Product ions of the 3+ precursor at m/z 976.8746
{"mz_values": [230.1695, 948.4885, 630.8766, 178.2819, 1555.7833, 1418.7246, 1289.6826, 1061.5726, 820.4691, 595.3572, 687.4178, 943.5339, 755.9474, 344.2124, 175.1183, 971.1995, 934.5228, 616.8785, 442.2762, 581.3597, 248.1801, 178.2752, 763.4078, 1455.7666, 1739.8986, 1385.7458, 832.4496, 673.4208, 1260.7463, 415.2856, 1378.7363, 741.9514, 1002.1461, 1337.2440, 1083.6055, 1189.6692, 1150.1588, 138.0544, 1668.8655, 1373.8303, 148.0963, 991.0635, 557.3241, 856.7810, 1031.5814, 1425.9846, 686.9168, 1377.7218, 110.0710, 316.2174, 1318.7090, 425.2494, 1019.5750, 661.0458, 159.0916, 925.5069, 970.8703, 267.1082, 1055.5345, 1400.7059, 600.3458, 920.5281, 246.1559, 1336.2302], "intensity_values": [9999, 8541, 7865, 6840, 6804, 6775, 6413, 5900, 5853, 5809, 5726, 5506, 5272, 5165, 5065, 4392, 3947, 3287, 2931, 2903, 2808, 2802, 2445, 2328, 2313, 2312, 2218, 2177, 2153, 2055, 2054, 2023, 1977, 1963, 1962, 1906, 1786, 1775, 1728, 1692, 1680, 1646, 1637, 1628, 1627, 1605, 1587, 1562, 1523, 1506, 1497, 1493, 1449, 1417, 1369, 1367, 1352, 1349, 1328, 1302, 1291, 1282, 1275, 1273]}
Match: [TMT6plex]-NVNFQK[TMT6plex]AIHEK[Succinyl]LGQYASPVAR
Chance of being right: 90%
PTMs: a TMT 6/10/11-plex tag on the N-terminus, a TMT 6/10/11-plex tag on K6 and succinylation on K11
Formula: C126[13C]8H212N34[15N]2O37
Calculated mass: 2927.6023 Da
Precursor mass error: -0.1 ppm
Matched intensity: 67%
Bond coverage: 16 of 20
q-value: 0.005
Precursor neutral mass: 2927.602 Da
Residues whose order the peaks leave open: V2-N3, F4-Q5, A16-S17, P18-V19
Matched peaks: intact tag at 230.1695; y9 at 948.4885; b7²⁺ at 630.8766; y13 at 1555.7833; y12 at 1418.7246; y11 at 1289.6826; y10 at 1061.5726; b10²⁺ at 820.4691; b6²⁺ at 595.3572; b8²⁺ at 687.4178; b9²⁺ at 755.9474; b1 at 344.2124; y1 at 175.1183; parent-NH3³⁺ at 971.1995; b11²⁺ at 934.5228; y4 at 442.2762; y7 at 763.4078; y15 at 1739.8986; b5 at 832.4496; b7 at 1260.7463; a2 at 415.2856; b14²⁺ at 1083.6055; y14 at 1668.8655; b8 at 1373.8303; b12²⁺ at 991.0635; b3 at 557.3241; imm. H at 110.0710; a1 at 316.2174; y4-NH3 at 425.2494; b13²⁺ at 1019.5750; parent-H2O³⁺ at 970.8703; internal HE at 267.1082; y12-H2O at 1400.7059; y6 at 600.3458; y2 at 246.1559

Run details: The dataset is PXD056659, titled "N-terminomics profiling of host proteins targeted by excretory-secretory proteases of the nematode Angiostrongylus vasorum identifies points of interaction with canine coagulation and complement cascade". Organisms in this study: Canis lupus familiaris and Angiostrongylus vasorum. Sample details: material: plasma (citrate); health: healthy; tmt channels: Angiostrongylus vasorum ESP-treated and PBS control, 5 dogs each; extract: post-polymer N-terminal peptides (TAILS). Digested with trypsin. Instrument: Orbitrap Fusion Lumos, HCD.